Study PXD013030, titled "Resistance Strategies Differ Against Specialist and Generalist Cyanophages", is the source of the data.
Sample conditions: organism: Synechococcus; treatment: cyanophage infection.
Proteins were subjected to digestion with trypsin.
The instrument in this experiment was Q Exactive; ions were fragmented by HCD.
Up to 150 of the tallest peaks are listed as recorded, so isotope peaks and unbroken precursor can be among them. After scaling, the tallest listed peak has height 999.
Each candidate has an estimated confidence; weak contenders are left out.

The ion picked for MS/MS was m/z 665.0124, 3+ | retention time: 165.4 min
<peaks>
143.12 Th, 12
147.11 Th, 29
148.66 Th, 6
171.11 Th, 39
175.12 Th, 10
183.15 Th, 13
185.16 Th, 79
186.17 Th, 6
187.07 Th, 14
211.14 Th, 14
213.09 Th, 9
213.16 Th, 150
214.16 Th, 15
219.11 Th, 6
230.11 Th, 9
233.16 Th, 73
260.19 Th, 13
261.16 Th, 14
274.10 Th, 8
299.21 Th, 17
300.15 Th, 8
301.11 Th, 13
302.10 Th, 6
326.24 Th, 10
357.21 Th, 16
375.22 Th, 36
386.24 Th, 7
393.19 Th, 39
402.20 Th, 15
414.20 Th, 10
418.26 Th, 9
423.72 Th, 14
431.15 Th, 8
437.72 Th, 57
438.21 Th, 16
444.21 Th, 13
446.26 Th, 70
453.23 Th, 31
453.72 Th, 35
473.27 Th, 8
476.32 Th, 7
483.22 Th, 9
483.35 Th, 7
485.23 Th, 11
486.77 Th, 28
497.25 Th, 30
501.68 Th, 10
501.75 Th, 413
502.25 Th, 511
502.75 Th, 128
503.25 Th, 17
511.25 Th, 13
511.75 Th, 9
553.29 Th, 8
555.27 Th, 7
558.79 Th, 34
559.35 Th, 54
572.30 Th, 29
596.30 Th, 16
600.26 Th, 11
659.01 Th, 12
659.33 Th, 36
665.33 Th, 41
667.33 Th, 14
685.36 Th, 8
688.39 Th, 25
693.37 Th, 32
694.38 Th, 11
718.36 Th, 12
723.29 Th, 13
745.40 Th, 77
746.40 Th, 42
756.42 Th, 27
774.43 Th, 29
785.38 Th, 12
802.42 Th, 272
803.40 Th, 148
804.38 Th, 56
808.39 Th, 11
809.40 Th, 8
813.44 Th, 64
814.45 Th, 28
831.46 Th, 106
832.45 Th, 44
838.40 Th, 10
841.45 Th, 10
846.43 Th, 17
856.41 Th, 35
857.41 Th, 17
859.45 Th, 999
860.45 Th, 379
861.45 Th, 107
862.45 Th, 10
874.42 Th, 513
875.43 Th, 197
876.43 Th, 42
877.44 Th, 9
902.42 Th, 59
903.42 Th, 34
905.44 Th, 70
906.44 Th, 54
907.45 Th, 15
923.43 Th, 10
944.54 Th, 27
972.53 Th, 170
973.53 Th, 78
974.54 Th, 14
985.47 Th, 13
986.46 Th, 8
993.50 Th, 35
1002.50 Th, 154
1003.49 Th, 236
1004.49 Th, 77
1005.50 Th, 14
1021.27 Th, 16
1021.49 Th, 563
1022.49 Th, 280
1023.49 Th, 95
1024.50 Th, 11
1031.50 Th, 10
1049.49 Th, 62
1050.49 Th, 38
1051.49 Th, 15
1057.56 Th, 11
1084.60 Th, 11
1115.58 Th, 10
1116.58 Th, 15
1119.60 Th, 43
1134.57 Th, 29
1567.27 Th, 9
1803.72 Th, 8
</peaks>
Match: KAVSADSSGAFIGGGELAS[Formyl]LK (0.90)
Modifications: formylation on S19
Precursor mass error: -0.5 ppm
Explained intensity: 63%
Cleavages seen: 15 of 20
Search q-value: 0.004
Measured neutral mass: 1992.015 Da
Fragment assignments: 859.45: y9, 1021.49: b11, 874.42: b10, 860.45: y9 M+1, 1022.49: b11 M+1, 802.42: y8, 1003.49: b11-H2O, 875.43: b10 M+1, 972.53: y10, 861.45: y9 M+2, 1023.49: b11 M+2, 973.53: y10 M+1, 1004.49: b11-H2O M+1, 745.40: y7, 233.16: int. FI-CO, 446.26: y4, 437.72: b10^2, 1119.60: y11, 876.43: b10 M+2, 746.40: y7 M+1, 171.11: int. AV, 393.19: b9-H2O^2, 659.33: b7, 375.22: y3, 856.41: b10-H2O, 993.50: a11, 572.30: b6, 1134.57: b12, 147.11: y1, 486.77: y10^2, 688.39: y6, 857.41: b10-H2O M+1, 846.43: a10, 299.21: b3, 596.30: b13^2, 438.21: b10^2 M+1, 357.21: y3-H2O, 402.20: b9^2, 1116.58: b12-H2O, 187.07: int. AD, 1005.50: b11-H2O M+2, 261.16: int. FI, 974.54: y10 M+2, 260.19: y2, 301.11: int. GGGE, 511.25: b11^2, 659.01: parent-H2O^3, 785.38: b9-H2O, 143.12: int. AV-CO, 1024.50: b11 M+3, 862.45: y9 M+3, 511.75: b11^2 M+1, 274.10: int. SAD, 300.15: int. GEL, 386.24: b4, 555.27: b6-NH3, 219.11: int. AF